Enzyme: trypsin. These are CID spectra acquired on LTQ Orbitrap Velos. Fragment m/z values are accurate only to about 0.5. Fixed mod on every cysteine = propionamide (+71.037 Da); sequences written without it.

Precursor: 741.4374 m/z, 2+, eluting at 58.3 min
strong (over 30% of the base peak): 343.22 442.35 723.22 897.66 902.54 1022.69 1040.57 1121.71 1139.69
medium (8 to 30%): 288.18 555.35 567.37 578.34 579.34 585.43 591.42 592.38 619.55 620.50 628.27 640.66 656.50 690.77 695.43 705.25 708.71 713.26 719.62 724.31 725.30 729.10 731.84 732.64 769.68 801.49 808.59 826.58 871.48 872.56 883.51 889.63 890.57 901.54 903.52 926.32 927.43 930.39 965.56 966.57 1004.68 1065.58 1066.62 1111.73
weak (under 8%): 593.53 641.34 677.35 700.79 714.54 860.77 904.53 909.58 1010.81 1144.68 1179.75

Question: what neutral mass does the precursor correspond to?
1480.860 Da, where the mass equals 2 times (m/z − 1.00728).

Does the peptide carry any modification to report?
No reportable modification.

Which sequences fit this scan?
ELQTIQLTLVPAR
P(correct): 0.99

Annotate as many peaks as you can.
{"442.35": "y4", "555.35": "y5", "656.50": "y6", "769.68": "y7", "897.66": "y8", "1010.81": "y9", "1111.73": "y10", "620.50": "y11^2", "677.35": "y12^2", "585.43": "b5", "713.26": "b6", "826.58": "b7", "927.43": "b8", "1040.57": "b9", "1139.69": "b10", "567.37": "b5-H2O", "695.43": "b6-H2O", "808.59": "b7-H2O", "909.58": "b8-H2O", "1022.69": "b9-H2O", "1121.71": "b10-H2O", "343.22": "y3 or a3"}

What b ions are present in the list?
b5, b6, b7, b8, b9 and b10.

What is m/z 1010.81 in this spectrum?
Ion: y9. m/z: 1010.81. Corresponds to the last 9 residues (IQLTLVPAR), charge 1+.

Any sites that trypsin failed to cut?
None were missed.